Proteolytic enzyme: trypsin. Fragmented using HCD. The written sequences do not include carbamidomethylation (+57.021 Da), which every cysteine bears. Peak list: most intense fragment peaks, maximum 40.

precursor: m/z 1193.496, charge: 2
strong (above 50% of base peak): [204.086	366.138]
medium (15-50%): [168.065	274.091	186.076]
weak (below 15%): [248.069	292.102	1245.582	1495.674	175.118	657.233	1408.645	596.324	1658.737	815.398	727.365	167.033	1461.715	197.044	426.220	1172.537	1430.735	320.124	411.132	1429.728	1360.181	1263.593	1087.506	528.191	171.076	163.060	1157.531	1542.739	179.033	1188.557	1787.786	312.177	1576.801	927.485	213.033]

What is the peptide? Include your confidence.
SCYSTEYSYGTCTVMGINHR
Confidence in the match: confident

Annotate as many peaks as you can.
175.118 y1; 312.177 y2; 426.220 y3; 596.324 y5; 727.365 y6; 927.485 y8; 1087.506 y9; 1188.557 y10; 1245.582 y11; 1408.645 y12; 1495.674 y13; 1658.737 y14; 1787.786 y15; 248.069 b2; 411.132 b3

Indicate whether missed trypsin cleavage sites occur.
No, none.

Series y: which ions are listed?
y1, y2, y3, y5, y6, y8, y9, y10, y11, y12, y13, y14 and y15.

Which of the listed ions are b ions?
b2 and b3.

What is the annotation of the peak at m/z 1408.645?
It is y12 at m/z 1408.645: the last 12 residues (YGTCTVMGINHR), charge 1+.